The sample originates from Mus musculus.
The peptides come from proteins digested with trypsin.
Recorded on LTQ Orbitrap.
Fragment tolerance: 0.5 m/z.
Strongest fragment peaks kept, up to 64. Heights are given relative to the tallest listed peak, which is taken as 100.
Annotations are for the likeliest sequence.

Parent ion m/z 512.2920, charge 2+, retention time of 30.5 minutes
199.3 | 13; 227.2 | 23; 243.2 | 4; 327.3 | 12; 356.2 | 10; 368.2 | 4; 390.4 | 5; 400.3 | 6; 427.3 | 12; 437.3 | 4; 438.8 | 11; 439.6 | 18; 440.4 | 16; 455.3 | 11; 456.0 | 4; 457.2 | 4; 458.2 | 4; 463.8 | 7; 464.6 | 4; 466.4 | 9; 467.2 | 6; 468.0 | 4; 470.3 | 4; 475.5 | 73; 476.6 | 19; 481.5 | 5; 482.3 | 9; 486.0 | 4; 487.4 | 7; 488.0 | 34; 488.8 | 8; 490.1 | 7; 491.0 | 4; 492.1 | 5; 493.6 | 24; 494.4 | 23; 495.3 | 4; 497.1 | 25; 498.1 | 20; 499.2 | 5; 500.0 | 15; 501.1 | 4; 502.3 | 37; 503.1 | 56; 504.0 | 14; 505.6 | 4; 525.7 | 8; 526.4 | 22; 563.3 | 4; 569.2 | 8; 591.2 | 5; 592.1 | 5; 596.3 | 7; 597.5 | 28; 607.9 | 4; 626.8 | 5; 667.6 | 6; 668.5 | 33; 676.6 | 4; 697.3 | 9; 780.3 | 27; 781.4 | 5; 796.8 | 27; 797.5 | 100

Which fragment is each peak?
327.3 -> y3 +SSK(+6) | 455.3 -> y4 +Q | 526.4 -> y5 +A | 597.5 -> y6 +A | 668.5 -> y7 +A | 797.5 -> y8 +E | 227.2 -> b2 +LL | 356.2 -> b3 +E | 427.3 -> b4 +A | 697.3 -> b7 +AAQ | 437.3 -> y4-18 | 199.3 -> a2 | 503.1 -> precursor-18^2

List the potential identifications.
LLEAAAQSSK(+6) - high

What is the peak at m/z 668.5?
At m/z 668.5: y7, corresponding to the last 7 residues (AAAQSSK), charge 1+.

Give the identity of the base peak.
Peak m/z 797.5 -> y8: the last 8 residues (EAAAQSSK), charge 1+.